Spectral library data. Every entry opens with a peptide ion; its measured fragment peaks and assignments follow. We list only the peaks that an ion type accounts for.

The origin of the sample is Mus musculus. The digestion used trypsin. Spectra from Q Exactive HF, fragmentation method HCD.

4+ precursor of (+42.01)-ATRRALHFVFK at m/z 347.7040
110.071	34	imm. H
120.081	100	imm. F
129.102	24	y1-H2O
130.086	16	y1-NH3
147.113	29	y1
197.128	19	y3++
264.156	5	b4++
283.499	6	b7+++
294.181	25	y2
299.675	8	b5++
356.216	23	b6++
393.250	10	y3
416.235	5	b7-NH3++
424.745	67	b7++
498.280	24	b8++
547.812	7	b9++
694.400	5	b6-NH3
711.428	4	b6
Certainty: 99%

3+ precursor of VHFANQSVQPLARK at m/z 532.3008
101.072	26	imm. Q
110.072	22	imm. H
120.081	26	imm. F
129.102	23	y1-H2O
130.087	12	y1-NH3
147.113	19	y1
209.141	7	a2
228.136	5	internal VQ
237.135	30	b2
292.699	12	y5++
340.661	6	b6-NH3++
348.214	13	y6-NH3++
349.175	8	b6++
374.250	7	y3
383.685	21	b7-H2O++
392.691	6	b7++
455.239	7	b4
487.336	5	y4
584.388	100	y5
695.426	16	y6-NH3
697.340	12	b6
712.446	32	y6
766.362	23	b7-H2O
767.354	10	b7-NH3
784.370	17	b7
811.516	9	y7
865.438	7	b8-H2O
898.541	5	y8
Certainty: 99%

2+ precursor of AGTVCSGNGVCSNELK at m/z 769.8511
129.102	12	y1-H2O
130.086	7	y1-NH3
147.113	16	y1
173.128	14	internal TV-CO
183.113	5	internal TV-H2O
201.124	8	internal TV
202.119	4	a3
203.085	12	internal VC
212.103	37	b3-H2O
230.114	45	b3
260.197	12	y2
301.187	11	a4
304.132	8	internal TVC
311.171	25	b4-H2O
329.182	5	b4
361.155	4	internal GTVC
371.229	5	y3-H2O
389.240	4	y3
414.179	10	b5-H2O
432.195	5	b5
434.134	4	internal CSNE
501.209	4	b6-H2O
503.282	8	y4
590.310	11	y5
646.291	19	y13-H2O++
693.323	37	y6
760.848	4	prec-H2O++
792.391	8	y7
849.417	27	y8
963.460	17	y9
1003.442	3	y10-NH3
1020.477	34	y10
1090.475	7	y11-NH3
1107.508	46	y11
1192.508	7	y12-H2O
1193.502	11	y12-NH3
1210.519	100	y12
1309.598	11	y13
Certainty: 99%